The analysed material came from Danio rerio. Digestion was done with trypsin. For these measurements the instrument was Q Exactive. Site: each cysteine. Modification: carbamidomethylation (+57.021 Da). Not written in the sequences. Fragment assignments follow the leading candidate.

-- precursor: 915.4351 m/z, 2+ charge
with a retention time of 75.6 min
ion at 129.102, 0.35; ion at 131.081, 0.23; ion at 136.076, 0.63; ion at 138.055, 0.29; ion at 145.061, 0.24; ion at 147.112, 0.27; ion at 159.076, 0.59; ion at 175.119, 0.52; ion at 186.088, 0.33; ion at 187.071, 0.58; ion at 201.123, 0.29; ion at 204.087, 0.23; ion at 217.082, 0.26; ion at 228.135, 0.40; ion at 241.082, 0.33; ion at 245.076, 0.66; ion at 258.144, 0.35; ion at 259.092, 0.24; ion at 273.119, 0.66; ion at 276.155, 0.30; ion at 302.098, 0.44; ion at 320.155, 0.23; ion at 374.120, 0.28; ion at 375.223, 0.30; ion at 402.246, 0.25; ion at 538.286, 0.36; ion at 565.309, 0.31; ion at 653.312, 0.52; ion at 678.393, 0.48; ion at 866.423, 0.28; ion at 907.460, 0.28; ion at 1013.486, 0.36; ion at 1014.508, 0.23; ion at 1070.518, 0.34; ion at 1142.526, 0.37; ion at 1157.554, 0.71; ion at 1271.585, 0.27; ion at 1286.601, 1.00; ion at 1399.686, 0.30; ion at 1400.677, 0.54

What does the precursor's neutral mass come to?
1828.856 Da, found by subtracting 1.00728 from the m/z and multiplying the difference by 2.

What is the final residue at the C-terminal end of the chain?
R, arginine.

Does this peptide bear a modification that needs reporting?
Negative.

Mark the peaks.
mz,ion
175.119,y1
402.246,y3
565.309,y4
678.393,y5
907.460,y7
1070.518,y8
1157.554,y9
1286.601,y10
1399.686,y11
159.076,b2
131.081,a2
273.119,internal-SGQ
136.076,immonium Y

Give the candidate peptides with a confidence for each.
SASGQIESYNDIYQVR
How sure: 99%
Not ruled out: -